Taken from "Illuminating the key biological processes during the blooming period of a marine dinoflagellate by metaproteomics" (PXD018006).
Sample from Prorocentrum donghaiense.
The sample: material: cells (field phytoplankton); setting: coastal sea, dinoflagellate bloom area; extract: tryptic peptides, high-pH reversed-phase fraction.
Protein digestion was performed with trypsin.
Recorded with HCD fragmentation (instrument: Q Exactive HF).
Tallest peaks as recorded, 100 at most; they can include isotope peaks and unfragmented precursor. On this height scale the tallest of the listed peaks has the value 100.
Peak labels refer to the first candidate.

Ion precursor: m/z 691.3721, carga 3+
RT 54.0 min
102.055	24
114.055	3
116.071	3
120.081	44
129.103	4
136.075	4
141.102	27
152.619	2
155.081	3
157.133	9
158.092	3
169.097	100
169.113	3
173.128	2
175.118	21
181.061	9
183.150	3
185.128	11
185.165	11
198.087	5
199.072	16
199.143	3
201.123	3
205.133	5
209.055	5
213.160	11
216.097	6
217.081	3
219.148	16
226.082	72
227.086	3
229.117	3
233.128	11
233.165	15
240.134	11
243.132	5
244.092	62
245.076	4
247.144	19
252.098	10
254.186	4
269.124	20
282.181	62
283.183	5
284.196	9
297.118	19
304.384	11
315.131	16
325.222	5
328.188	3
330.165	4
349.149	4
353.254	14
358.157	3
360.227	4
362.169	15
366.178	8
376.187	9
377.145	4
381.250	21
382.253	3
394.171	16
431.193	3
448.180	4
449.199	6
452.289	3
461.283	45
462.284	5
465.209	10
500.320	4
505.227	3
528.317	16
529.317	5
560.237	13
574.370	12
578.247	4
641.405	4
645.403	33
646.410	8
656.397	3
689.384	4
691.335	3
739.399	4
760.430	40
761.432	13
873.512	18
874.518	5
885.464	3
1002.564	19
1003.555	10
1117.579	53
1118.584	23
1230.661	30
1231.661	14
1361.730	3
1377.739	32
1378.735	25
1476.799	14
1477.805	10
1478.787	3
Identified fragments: y1 +R at 175.118 | y4 +GTK at 461.283 | y5 +I at 574.370 | y6 +A at 645.403 | y7 +D at 760.430 | y8 +I at 873.512 | y9 +E at 1002.564 | y10 +D at 1117.579 | y11 +I at 1230.661 | y12 +F at 1377.739 | y12++ at 689.384 | y13 +V at 1476.799 | b2 +EN at 244.092 | b3 +A at 315.131 | y1-NH3 at 158.092 | b2-H2O at 226.082 | b3-H2O at 297.118 | b4-H2O at 394.171 | b5-H2O at 465.209 | a1 at 102.055 | a2 at 216.097 | internal AP-CO at 141.102 | internal AI-CO at 157.133 | internal AP at 169.097 | internal AI at 185.128 | internal IV-CO at 185.165 | internal ID-CO at 201.123 | internal IV at 213.160 | internal DE-CO at 217.081 | internal VF-CO at 219.148 | internal ID at 229.117 | internal APA at 240.134 | internal EI at 243.132 | internal DE at 245.076 | internal VF at 247.144 | internal PAI at 282.181 | internal AIV at 284.196 | internal IVF at 360.227 | internal FID at 376.187 | internal PAIV at 381.250 | internal FIDE at 505.227 | internal PAIVF at 528.317 | internal PAIVFI at 641.405 | F immonium at 120.081 | b2-H2O iso1 at 227.086 | internal PAI iso1 at 283.183 | internal PAIV iso1 at 382.253 | y4 iso1 at 462.284 | internal PAIVF iso1 at 529.317 | y6 iso1 at 646.410 | y7 iso1 at 761.432 | y8 iso1 at 874.518 | y10 iso1 at 1118.584 | y11 iso1 at 1231.661 | y12 iso1 at 1378.735 | y13 iso1 at 1477.805
Peptide: ENAPAIVFIDEIDAIGTKR (99%)
Calculated mass: 2071.0950 Da
Error: -0.2 ppm
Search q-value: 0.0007